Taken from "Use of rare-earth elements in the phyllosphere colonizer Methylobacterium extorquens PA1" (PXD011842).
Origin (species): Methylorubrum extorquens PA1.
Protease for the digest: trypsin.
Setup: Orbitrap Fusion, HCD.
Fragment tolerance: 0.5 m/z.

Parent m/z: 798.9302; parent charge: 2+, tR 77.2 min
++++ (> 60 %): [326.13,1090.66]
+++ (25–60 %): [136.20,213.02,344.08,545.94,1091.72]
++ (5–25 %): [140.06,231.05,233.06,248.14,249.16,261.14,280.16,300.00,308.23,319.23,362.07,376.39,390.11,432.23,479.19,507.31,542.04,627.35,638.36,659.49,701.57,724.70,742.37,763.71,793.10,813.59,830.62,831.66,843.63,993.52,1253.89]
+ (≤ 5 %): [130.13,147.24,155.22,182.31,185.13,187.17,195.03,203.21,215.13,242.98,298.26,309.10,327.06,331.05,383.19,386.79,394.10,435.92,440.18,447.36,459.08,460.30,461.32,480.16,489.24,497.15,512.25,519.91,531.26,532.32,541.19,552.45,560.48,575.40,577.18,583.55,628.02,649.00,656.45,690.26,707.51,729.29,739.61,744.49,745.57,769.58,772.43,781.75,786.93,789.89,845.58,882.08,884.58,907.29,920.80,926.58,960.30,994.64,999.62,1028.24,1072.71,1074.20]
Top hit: ETLYPYEGLVIATK (prob. 0.99)
Modifications: none; Monoisotopic mass: 1595.8447 Da; Precursor mass error: +0.7 ppm; Share of listed intensity explained: 61%; Measured neutral mass: 1595.846 Da
Peaks accounted for: 130.13 y1-NH3, 136.20 imm Y, 147.24 y1, 203.21 a2, 213.02 b2-H2O, 231.05 b2, 248.14 y2, 319.23 y3, 326.13 b3-H2O, 344.08 b3, 432.23 y4, 479.19 a4, 489.24 b4-H2O, 507.31 b4, 531.26 y5, 545.94 y10²⁺, 627.35 y11²⁺ or y6-NH3, 701.57 y7, 830.62 y8, 831.66 y8 M+1, 993.52 y9, 994.64 y9 M+1, 1072.71 y10-H2O, 1090.66 y10, 1091.72 y10 M+1, 1253.89 y11